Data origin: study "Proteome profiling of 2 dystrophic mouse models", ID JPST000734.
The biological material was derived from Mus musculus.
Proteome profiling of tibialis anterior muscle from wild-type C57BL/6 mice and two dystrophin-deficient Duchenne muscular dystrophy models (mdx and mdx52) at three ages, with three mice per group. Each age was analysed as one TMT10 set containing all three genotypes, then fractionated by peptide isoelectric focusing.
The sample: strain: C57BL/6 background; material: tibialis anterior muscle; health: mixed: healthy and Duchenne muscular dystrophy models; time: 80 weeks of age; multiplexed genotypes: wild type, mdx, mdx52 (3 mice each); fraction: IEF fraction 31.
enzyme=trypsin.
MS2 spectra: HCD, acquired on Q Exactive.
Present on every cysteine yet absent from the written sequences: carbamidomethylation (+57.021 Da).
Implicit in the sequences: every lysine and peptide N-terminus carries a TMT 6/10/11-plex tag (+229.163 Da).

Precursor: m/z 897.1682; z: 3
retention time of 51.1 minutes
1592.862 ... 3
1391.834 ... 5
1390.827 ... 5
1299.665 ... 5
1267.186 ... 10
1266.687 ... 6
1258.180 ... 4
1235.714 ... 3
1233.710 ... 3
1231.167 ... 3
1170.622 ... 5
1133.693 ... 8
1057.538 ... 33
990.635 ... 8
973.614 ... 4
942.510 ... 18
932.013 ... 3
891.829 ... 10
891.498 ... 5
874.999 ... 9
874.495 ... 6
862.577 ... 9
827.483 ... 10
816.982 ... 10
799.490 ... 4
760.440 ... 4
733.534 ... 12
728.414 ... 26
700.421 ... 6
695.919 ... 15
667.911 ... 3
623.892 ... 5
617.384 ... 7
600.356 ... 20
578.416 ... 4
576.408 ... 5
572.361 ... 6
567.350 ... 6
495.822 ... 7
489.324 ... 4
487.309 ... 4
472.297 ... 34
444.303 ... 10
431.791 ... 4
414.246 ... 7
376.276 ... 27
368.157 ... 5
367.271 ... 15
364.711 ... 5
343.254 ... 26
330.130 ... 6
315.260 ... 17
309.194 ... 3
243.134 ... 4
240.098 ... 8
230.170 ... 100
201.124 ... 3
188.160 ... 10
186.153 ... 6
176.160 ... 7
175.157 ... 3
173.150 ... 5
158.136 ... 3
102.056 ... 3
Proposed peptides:
1. LEQQVDDLEGSLE(+14.02)QEKK, good
Molecular formula: C108[13C]12H200N25[15N]3O40 | Monoisotopic mass: 2688.4790 Da | Precursor mass error: +1.4 ppm | Matched intensity: 82% | Cleavages seen: 15 of 16 | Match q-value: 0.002 | Residues whose order the peaks leave open: G10-S11
Peak annotations: E immonium = 102.056; SL internal = 201.124; cleaved tag = 230.170; LE internal = 243.134; a(1) = 315.260; VDD internal = 330.130; b(1) = 343.254; y(2)²⁺ = 367.271; y(1) = 376.276; y(3)²⁺ = 431.791; a(2) = 444.303; b(2) = 472.297; y(4)-NH3²⁺ = 487.309; y(4)²⁺ = 495.822; y(5)²⁺ = 567.350; a(3) = 572.361; b(3) = 600.356; y(6)²⁺ = 623.892; y(8)²⁺ = 695.919; a(4) = 700.421; b(4) = 728.414; y(2) = 733.534; y(9)²⁺ = 760.440; a(5) = 799.490; y(10)²⁺ = 816.982; b(5) = 827.483; y(3) = 862.577; y(11)²⁺ = 874.495; y(11)²⁺ isotope = 874.999; precursor-NH3³⁺ = 891.498; precursor-NH3³⁺ isotope = 891.829; y(12)²⁺ = 932.013; b(6) = 942.510; y(4)-NH3 = 973.614; y(4) = 990.635; b(7) = 1057.538; y(5) = 1133.693; b(8) = 1170.622; b(9) = 1299.665; y(8) = 1390.827; y(8) isotope = 1391.834